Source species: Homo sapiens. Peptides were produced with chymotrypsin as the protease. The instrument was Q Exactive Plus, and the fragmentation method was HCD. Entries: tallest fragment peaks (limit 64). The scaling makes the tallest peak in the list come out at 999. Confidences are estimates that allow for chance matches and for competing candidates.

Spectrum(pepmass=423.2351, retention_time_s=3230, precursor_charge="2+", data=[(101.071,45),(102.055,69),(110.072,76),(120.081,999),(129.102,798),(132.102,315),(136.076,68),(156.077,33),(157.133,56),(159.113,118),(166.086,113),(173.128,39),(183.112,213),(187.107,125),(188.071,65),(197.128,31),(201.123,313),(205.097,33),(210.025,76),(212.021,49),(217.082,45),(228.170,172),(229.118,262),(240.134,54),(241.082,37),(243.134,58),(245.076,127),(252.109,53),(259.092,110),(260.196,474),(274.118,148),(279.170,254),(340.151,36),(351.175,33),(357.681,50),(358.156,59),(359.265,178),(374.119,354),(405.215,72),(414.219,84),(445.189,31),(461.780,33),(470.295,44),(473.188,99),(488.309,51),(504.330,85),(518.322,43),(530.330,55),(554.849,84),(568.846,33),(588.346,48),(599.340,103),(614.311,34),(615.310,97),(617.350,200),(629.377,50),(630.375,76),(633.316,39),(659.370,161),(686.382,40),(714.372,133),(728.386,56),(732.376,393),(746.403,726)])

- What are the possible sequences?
  LDEEVKL (confidence 98%)

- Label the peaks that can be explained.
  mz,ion
260.20,y2
732.38,y6
374.12,DEE internal
132.10,y1
201.12,a2
229.12,b2
617.35,y5
359.27,y3
714.37,b6
599.34,y5-H2O
473.19,DEEV internal
102.06,imm. E
358.16,b3
488.31,y4
470.30,y4-H2O
340.15,b3-H2O

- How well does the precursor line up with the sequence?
  Theoretical m/z 423.2344; mass error +1.7 ppm.

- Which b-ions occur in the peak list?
  b2, b3 and b6.

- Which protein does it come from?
  Ferritin light chain (FTL, P02792), residues 135 to 141; number of other genes with the same peptide: 1.

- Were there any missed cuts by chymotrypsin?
  The peptide has 1, after L1.